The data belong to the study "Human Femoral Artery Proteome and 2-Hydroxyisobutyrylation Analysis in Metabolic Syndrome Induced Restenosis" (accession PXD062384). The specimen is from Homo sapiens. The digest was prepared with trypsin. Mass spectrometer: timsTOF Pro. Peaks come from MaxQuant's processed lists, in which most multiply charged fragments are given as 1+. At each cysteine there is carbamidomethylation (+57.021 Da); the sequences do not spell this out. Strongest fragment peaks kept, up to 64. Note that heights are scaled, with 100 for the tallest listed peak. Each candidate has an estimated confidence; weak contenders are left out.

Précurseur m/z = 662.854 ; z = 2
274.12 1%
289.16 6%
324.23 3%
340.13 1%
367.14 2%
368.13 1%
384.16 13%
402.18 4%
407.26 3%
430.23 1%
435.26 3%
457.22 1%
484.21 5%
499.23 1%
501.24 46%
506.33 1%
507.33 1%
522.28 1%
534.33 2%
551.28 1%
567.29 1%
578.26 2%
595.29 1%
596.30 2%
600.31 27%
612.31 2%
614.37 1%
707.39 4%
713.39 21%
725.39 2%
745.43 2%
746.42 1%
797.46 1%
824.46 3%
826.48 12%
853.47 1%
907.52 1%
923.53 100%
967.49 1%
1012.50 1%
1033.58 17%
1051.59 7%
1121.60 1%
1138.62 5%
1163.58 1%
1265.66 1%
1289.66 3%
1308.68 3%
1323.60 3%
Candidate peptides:
1. WSQPLLVPDNR (confidence 99%)
Mods: none; Molecular formula: C60H93N17O17; Monoisotopic mass: 1323.6935 Da; Share of listed intensity explained: 86%; Source protein: EH domain-containing protein 2 (EHD2, Q9NZN4); Location: 258-268; Protein's organism: Homo sapiens
Labelled peaks: 274.12 (b2) | 289.16 (y2) | 324.23 (int(PLL)) | 384.16 (b3-18) | 402.18 (b3) | 484.21 (y4-17) | 499.23 (b4) | 501.24 (y4) | 595.29 (b5-17) | 600.31 (y5) | 612.31 (b5) | 707.39 (b6-18) | 713.39 (y6) | 725.39 (b6) | 824.46 (b7) | 826.48 (y7) | 923.53 (y8) | 1033.58 (y9-18) | 1051.59 (y9) | 1121.60 (y10-17) | 1138.62 (y10)